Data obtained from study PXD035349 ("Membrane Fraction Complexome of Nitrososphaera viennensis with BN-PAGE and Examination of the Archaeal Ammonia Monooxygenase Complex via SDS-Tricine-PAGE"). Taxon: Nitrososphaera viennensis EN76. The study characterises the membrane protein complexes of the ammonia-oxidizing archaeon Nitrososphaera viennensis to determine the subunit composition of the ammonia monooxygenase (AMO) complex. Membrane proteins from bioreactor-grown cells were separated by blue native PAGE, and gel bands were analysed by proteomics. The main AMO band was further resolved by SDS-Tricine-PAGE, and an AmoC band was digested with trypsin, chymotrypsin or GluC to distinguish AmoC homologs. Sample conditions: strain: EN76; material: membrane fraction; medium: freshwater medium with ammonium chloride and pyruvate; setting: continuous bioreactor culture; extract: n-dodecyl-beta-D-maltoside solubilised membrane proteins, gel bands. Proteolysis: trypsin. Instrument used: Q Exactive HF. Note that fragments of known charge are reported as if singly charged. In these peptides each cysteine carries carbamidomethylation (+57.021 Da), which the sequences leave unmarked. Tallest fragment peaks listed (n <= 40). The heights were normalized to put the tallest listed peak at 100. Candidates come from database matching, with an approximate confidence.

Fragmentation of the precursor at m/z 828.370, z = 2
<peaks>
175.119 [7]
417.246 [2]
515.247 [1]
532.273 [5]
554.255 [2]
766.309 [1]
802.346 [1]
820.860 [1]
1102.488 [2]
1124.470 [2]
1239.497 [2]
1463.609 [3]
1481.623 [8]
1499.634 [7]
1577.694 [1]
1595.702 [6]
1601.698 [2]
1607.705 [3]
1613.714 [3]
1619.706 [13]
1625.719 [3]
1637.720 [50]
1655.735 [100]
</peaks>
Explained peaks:
| m/z | ion |
|---|---|
| 175.119 | y1 |
| 417.246 | y3 |
| 515.247 | y4-NH3 |
| 532.273 | y4 |
| 766.309 | b10 |
| 1124.470 | b13 |
| 1239.497 | b14 |
| 1463.609 | b16-H2O |
| 1481.623 | b16 |
| 1655.735 | p |
Interpretation: KGGSGGGGGESRDDIER with a sodium ion in place of a proton (+21.982 Da) (unlocalised)
Match probability: 0.40
Other possibilities: something else, 0.60